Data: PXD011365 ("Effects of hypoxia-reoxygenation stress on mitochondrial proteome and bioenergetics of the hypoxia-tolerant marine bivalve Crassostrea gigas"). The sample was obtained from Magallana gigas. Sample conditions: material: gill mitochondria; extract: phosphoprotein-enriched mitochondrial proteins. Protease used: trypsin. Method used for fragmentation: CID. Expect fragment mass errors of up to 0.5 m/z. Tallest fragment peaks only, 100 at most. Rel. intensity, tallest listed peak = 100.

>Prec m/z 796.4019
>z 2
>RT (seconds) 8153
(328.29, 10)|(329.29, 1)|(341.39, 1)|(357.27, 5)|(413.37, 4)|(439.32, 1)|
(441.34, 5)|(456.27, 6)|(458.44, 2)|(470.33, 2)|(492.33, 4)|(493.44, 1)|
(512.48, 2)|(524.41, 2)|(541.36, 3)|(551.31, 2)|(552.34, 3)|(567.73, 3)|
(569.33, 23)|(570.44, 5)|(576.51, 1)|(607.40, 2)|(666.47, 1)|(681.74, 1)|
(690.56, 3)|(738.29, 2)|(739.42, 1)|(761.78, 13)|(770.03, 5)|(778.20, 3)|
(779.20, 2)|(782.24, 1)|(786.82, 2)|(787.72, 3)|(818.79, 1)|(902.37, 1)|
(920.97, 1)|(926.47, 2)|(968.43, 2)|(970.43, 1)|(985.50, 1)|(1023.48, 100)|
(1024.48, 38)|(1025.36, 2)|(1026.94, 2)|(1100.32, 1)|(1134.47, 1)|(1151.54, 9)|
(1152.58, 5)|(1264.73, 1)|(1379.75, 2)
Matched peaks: b3+ 328.29; a4+ 413.37; b4+ 441.34; y4+ 492.33; y4+ isotope 493.44; a5+ 541.36; b5-H2O+ 551.31; b5-NH3+ 552.34; b5+ 569.33; b5+ isotope 570.44; y5+ 607.40; y12++ 690.56; y8+ 926.47; b9-NH3+ 968.43; b9+ 985.50; y9+ 1023.48; y9+ isotope 1024.48; y10+ 1151.54; y10+ isotope 1152.58
Possible peptides:
1) VLDLQPMGMDGFLR - 0.99
PTMs: none
Mass error: -0.4 ppm
Intensity explained: 75%
Cleavages seen: 7 of 13
Neutral mass: 1590.789 Da